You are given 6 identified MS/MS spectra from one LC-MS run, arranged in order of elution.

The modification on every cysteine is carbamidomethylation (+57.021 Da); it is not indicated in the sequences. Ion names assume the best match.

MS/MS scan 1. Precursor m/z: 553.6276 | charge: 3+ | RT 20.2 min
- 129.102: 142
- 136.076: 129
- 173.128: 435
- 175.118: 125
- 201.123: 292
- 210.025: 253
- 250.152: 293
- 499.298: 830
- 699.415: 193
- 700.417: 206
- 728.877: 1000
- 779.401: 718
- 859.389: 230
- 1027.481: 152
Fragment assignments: 175.118 y1+ +R, 499.298 y4+ +PLN, 250.152 y4++, 699.415 y6+ +SL, 728.877 y14++, 779.401 y15++ +T, 201.123 b2+ +VT, 859.389 b9+, 1027.481 b11-H2O+, 173.128 a2+, 700.417 y6+ M+1
Peptide candidates:
1. VTGSDRGDAVSLPLNR via the M+2 peak | strong
Matched intensity: 90%

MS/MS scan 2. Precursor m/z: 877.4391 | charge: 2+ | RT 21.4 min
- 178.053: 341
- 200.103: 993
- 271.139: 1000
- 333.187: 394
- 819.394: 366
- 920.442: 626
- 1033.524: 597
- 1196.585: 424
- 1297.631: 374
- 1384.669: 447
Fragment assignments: 333.187 y3+ +GTR, 819.394 y8+, 920.442 y9+ +T, 1033.524 y10+ +L, 1196.585 y11+ +Y, 1297.631 y12+ +T, 1384.669 y13+ +S, 200.103 b2+ +AQ, 271.139 b3+ +A
Peptide candidates:
1. AQAVSTYLTSQGVDGTR | strong
Matched intensity: 94%

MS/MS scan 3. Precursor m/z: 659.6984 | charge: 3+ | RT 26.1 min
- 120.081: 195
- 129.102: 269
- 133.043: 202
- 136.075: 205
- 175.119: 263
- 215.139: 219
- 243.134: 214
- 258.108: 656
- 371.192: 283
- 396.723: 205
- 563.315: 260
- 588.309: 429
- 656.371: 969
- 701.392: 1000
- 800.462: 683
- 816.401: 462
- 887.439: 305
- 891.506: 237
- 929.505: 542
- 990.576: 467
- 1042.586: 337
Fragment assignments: 656.371 y7+, 816.401 y8+ +C, 887.439 y9+ +A, 396.723 b7++, 891.506 b8+ +V, 990.576 b9+ +V, 129.102 y1-H2O+, 120.081 imm F, 133.043 imm C(cam)
Peptide candidates:
1. LLSHPFPVVVACPGNAVAK via the M+1 peak | strong
Matched intensity: 39%

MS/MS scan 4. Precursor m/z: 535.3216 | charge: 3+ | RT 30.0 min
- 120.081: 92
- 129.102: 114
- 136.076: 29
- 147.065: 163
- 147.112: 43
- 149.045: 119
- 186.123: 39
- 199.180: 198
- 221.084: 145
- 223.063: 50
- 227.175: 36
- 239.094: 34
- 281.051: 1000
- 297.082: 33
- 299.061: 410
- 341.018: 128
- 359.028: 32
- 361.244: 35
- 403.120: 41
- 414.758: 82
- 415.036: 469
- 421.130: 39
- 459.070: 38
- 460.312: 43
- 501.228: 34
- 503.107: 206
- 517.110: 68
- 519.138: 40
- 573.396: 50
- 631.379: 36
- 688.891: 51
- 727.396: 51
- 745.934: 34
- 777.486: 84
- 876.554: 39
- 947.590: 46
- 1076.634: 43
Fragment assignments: 147.112 y1+ +K, 361.244 y3+ +TI, 460.312 y4+ +V, 573.396 y5+ +L, 777.486 y7+ +GF, 876.554 y8+ +V, 947.590 y9+ +A, 1076.634 y10+ +E, 631.379 y12++ +GK, 688.891 y13++ +D, 227.175 b2+ +LI, 727.396 b7+, 129.102 y1-H2O+, 199.180 a2+, 120.081 imm F
Peptide candidates:
1. LIDGKEAVGFLVTIK via the M+1 peak | very strong
Matched intensity: 23%

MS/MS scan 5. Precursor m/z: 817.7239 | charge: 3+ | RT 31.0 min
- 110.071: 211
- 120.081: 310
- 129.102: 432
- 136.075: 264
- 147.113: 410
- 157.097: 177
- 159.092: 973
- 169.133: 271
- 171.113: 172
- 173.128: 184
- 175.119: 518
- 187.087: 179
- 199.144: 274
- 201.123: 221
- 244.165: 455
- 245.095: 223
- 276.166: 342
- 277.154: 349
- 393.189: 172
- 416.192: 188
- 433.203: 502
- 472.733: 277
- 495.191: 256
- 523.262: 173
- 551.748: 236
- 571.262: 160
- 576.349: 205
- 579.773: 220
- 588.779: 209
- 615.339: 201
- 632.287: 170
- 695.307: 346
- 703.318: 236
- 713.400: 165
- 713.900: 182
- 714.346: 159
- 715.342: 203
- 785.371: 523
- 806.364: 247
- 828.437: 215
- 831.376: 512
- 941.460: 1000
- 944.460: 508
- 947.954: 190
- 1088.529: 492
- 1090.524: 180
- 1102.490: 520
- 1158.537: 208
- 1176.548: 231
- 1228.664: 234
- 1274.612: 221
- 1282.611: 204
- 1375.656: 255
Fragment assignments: 175.119 y1+ +R, 785.371 y6+, 393.189 y6++, 941.460 y8+ +GV, 1088.529 y9+ +F, 1274.612 y10+ +W, 1375.656 y11+ +T, 632.287 b6+, 703.318 b7+ +A, 831.376 b8+ +Q, 416.192 b8++, 944.460 b9+ +L, 472.733 b9++, 1176.548 b11+ +MT, 588.779 b11++, 1158.537 b11-H2O+, 579.773 b11-H2O++, 129.102 int. GV-CO, 157.097 int. GV, 171.113 int. VA, 110.071 imm H, 120.081 imm F, 159.092 imm W
Peptide candidates:
1. RM(+15.99)EAAGAQLMTWFGVACELHR via the M+1 peak | very strong
Matched intensity: 51%

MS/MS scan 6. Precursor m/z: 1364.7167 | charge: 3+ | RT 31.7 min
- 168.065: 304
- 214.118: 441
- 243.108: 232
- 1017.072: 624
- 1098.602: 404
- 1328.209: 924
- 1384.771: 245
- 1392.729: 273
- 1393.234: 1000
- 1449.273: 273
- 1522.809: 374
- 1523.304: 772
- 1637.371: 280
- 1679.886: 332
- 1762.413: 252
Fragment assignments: 1384.771 y13+, 1017.072 y19++, 1098.602 y20++ +Y, 1328.209 y24++, 1392.729 y25++ +E, 1449.273 y26++ +I, 1522.809 y27++ +F, 1679.886 y30++ +SQV, 214.118 b2+ +VN, 243.108 int. NQ, 1393.234 y25++ M+1, 1523.304 y27++ M+1
Peptide candidates:
1. VNINQYSQVFIEPSQFYPKPQPTPVISAQTLGEITR via the M+2 peak | strong
Matched intensity: 88%

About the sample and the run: Metaproteomic analysis of biological traces recovered from historical garments to identify proteins from humans, microbes and other organisms. Thirteen textile samples were analysed. The sample: material: biological traces on historical clothing; extract: SDS-PAGE single band, trypsin digest. Protein cleavage by trypsin. The peptides were measured on Orbitrap Astral.